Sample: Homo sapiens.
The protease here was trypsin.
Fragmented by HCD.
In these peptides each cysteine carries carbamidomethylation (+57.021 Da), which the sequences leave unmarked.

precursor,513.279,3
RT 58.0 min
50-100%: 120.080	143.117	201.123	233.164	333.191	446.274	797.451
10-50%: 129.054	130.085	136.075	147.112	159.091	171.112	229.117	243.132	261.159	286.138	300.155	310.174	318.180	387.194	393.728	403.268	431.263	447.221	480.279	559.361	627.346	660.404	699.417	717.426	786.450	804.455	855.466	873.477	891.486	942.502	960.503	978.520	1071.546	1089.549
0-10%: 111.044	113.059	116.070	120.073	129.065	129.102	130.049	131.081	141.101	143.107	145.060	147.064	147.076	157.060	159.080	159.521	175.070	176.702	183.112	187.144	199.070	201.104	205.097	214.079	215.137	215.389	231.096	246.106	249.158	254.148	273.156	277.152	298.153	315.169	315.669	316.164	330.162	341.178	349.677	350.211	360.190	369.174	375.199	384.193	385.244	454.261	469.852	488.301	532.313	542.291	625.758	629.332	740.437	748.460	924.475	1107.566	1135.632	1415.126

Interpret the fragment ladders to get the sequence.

Neutral mass 1536.815 Da (precursor m/z 513.279, 3+).

Take water plus a proton (19.018) as the start and read the y series from the C-terminus:
y1 147.112: +128.094 = K
y2 333.191: +186.079 = W
y3 446.274: +113.083 = L/I
y4 559.361: +113.087 = L/I
y5 660.404: +101.043 = T
y6 717.426: +57.022 = G
y7 804.455: +87.029 = S
y8 891.486: +87.031 = S
y9 978.520: +87.034 = S
y10 1107.566: +129.046 = E
End of the y ladder to MH+: 430.26 = residues left unassigned

For the b series, read from the N-terminus and start from a proton (1.007):
b2 261.159: +260.152 = maybe F + L/I; order not shown
b3 318.180: +57.021 = G
b4 431.263: +113.083 = L/I

These steps get as far as [gap 260.152]GLESSSGTLLWK, leaving the gaps open. Each L may be isoleucine.

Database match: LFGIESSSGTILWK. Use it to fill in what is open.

LF accounts for the 260.152 gap (calc. 260.152).
The peptide's calculated mass is 1536.819 Da.

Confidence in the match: almost certain, 99%
Peak identities: 233.16 is a2, 446.27 is y3, 333.19 is y2, 143.12 is internal GI-CO, 120.08 is imm. F, 717.43 is y6, 804.46 is y7, 318.18 is b3, 171.11 is internal GI, 261.16 is b2, 147.11 is y1, 559.36 is y4, 786.45 is y7-H2O, 159.09 is imm. W, 403.27 is a4, 660.40 is y5, 393.73 is y7-H2O++, 699.42 is y6-H2O, 960.50 is y9-H2O, 130.09 is y1-NH3, 447.22 is internal FGIE, 300.16 is internal GIE, 431.26 is b4, 891.49 is y8, 1089.55 is y10-H2O, 978.52 is y9, 243.13 is internal IE, 873.48 is y8-H2O, 129.10 is y1-H2O, 147.08 is internal SS-CO, 629.33 is b6-H2O, 187.14 is internal TI-CO, 215.14 is internal TI, 1107.57 is y10, 350.21 is y6-H2O++, 385.24 is internal GTIL, 316.16 is y2-NH3, 542.29 is b5-H2O, 205.10 is internal FG, 246.11 is internal SGT, 175.07 is internal SS, 330.16 is internal IES, 157.06 is internal SS-H2O, 145.06 is internal SG